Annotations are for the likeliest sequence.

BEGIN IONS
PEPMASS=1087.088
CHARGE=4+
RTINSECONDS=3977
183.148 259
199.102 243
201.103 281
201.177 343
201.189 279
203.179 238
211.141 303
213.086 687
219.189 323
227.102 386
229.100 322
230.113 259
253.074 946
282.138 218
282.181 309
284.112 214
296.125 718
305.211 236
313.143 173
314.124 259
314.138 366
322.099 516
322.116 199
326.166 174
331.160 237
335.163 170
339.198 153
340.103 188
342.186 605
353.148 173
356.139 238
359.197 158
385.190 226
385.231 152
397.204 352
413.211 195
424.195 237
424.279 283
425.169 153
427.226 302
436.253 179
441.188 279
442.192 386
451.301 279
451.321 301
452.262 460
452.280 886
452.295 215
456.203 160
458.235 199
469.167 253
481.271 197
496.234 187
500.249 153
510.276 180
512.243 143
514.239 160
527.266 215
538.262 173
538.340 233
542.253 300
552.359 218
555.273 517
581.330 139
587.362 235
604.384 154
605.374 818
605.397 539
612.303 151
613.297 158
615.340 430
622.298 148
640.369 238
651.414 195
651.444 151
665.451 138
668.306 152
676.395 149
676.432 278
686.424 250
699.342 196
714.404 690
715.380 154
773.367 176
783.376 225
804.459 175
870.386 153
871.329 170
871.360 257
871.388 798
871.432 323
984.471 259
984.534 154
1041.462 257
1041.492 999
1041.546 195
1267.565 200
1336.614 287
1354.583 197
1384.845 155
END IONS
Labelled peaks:
m/z 451.321: y1
m/z 605.397: y3
m/z 676.432: y4
m/z 452.280: b1
m/z 612.303: b2
m/z 699.342: b3
m/z 871.388: b5
m/z 984.471: b6
m/z 1041.492: b7
m/z 1336.614: b10-H2O
m/z 424.279: a1
m/z 305.211: whole tag
Rank 1: (+304.21)-FC(+57.02)SGDLGPESVLPDTQLLDPMLAEAPTTPLAQAPGK(+304.21)
ID confidence: probable, 90%
Other contenders: -
Calculated mass: 4344.2483 Da
Explained intensity: 18%
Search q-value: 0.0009
Protein match: Long-chain fatty acid transport protein 1 (Slc27a1, P97849)
Protein positions: 203-238
Protein's organism: Rattus norvegicus
Order not fixed by the main ion series: G4-D5, P8-Q32, P34-G35

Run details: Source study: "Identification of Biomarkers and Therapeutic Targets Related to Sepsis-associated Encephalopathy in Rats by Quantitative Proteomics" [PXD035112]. Organism of origin: Rattus norvegicus. The sample: strain: Sprague-Dawley; material: whole brain tissue; time: 24 h after surgery; mixed groups: cecal ligation and puncture sepsis and sham surgery. Digestion of the proteins employed trypsin. For these measurements the instrument was TripleTOF 5600.